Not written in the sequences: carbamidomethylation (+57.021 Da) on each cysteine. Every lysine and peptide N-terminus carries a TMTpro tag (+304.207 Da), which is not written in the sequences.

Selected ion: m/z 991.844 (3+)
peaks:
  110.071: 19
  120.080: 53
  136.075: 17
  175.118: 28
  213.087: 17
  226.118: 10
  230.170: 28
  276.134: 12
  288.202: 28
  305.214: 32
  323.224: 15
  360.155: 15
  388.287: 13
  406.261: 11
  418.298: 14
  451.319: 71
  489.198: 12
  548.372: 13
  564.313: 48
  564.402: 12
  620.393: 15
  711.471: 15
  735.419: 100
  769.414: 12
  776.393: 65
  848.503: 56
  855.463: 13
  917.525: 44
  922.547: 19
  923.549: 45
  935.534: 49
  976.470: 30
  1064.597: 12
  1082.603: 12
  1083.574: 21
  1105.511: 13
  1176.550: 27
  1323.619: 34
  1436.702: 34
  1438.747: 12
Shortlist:
1. TLTDISFQNNVLFAEAEPDFELR (very strong, 99%)
Chemical formula: C128[13C]7H206N30[15N]2O43
Calculated mass: 2972.5092 Da
Cleavages seen: 16 of 22
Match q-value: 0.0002
Protein: Rhotekin (Rtkn, Q8C6B2)
Position in protein: 170-192
Taxon: Mus musculus
Order taken from the database: L2-T3, Q8-N10, A16-E17, P18-D19, F20-E21
Fragment assignments: {"120.080": "immonium F", "175.118": "y1+", "213.087": "internal PD", "276.134": "internal FQ", "288.202": "y2+", "305.214": "tag ion", "360.155": "internal PDF", "406.261": "b1+", "489.198": "internal EPDF", "564.313": "y4+", "620.393": "b3+", "735.419": "b4+", "776.393": "y6+", "848.503": "b5+", "917.525": "b6-H2O+", "935.534": "b6+", "976.470": "y8+", "1064.597": "b7-H2O+", "1082.603": "b7+", "1105.511": "y9+", "1176.550": "y10+", "1323.619": "y11+", "1436.702": "y12+", "1438.747": "b10+"}

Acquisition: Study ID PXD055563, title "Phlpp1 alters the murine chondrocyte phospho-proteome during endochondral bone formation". The sample was prepared from Mus musculus. Conditions of this sample: material: chondrocytes; extract: total protein (unenriched); fraction: 02. The peptides result from digestion with trypsin. Measured on Orbitrap Fusion Lumos.